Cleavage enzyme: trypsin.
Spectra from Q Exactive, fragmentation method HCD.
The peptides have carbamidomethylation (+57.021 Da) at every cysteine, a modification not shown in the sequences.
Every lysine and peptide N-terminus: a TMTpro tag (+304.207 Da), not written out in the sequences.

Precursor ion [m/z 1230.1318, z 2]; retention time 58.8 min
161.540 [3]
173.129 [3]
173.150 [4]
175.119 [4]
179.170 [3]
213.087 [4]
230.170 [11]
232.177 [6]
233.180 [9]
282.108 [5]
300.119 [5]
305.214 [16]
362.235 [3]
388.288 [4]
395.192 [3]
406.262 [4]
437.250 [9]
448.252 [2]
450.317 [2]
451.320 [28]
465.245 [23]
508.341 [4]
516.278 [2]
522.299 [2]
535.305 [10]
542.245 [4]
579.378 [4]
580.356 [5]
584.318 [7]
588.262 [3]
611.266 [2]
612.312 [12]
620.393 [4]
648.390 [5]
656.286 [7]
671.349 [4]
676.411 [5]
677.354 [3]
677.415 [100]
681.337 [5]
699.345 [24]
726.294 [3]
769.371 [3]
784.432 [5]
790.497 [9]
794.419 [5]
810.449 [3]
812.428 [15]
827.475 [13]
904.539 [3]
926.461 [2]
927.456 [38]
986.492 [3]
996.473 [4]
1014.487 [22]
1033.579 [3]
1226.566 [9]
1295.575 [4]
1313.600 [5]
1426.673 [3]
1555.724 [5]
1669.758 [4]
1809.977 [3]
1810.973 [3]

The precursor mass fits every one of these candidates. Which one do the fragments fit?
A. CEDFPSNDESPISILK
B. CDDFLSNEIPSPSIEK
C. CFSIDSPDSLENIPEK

C
Totals of matched b and y ions: 2 for A, 3 for B and 17 for C.

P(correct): 99%
Peak labels: 451.32 is y1 | 580.36 is y2 | 677.42 is y3 | 790.50 is y4 | 904.54 is y5 | 1033.58 is y6 | 465.25 is b1 | 612.31 is b2 | 699.35 is b3 | 812.43 is b4 | 927.46 is b5 | 1014.49 is b6 | 1226.57 is b8 | 1313.60 is b9 | 1426.67 is b10 | 1555.72 is b11 | 1669.76 is b12 | 681.34 is b3-18 | 794.42 is b4-18 | 996.47 is b6-18 | 1295.58 is b9-18 | 437.25 is a1 | 584.32 is a2 | 671.35 is a3 | 784.43 is a4 | 986.49 is a6 | 213.09 is int. PD | 282.11 is int. DSP-18 | 300.12 is int. DSP | 542.25 is int. PDSLE | 656.29 is int. PDSLEN | 305.21 is whole tag